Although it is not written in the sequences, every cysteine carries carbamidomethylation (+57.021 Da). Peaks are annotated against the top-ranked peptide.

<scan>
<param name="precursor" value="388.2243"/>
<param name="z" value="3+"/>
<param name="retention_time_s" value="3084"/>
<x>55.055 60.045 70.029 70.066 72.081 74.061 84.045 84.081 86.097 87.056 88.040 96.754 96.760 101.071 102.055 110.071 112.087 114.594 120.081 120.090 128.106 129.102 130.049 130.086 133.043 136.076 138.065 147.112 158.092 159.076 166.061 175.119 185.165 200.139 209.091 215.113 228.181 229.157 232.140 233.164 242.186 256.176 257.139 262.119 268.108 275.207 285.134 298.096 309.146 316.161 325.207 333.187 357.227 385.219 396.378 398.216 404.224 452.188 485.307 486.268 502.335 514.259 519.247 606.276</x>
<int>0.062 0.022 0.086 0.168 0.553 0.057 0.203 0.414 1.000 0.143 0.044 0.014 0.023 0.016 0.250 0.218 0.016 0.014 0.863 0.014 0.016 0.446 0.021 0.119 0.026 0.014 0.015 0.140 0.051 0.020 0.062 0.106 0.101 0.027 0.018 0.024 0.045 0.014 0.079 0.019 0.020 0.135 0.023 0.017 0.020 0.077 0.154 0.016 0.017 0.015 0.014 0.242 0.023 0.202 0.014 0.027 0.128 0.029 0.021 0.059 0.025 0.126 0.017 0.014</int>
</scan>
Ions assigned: [(147.112, "y1 +K"), (74.061, "y1++"), (275.207, "y2 +K"), (502.335, "y4 +NL"), (325.207, "y5++ +F"), (256.176, "b2 +RV"), (385.219, "b3 +E"), (514.259, "b4 +E"), (129.102, "y1-H2O"), (130.086, "y1-NH3"), (485.307, "y4-NH3"), (120.081, "b2-NH3++"), (228.181, "a2"), (357.227, "a3"), (486.268, "a4"), (242.186, "internal LK"), (262.119, "internal FN"), (72.081, "imm(V)"), (84.045, "imm(E-H2O)"), (84.081, "imm(K-NH3)"), (86.097, "imm(L/I)"), (87.056, "imm(N)"), (102.055, "imm(E)"), (112.087, "imm(R-NH3)")]
Putative peptide: RVEEFNLKK (confident, 98%)
Formula: C52H87N15O15
Calculated mass: 1161.6506 Da
Error: +0.4 ppm
Source protein: Isocitrate dehydrogenase [NADP] (TRIADDRAFT_35221, B3RKG9)
Location: 65-73
Residues the ladder does not order: R1-V2, N6-L7

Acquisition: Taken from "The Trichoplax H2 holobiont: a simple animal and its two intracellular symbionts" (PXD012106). Material from Trichoplax sp. H2 was analysed. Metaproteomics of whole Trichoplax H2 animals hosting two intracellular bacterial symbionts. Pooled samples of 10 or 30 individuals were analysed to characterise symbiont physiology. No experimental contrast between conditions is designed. Sample details: material: whole animals. Digestion was done with trypsin. Fragmentation by HCD; spectra measured on Q Exactive.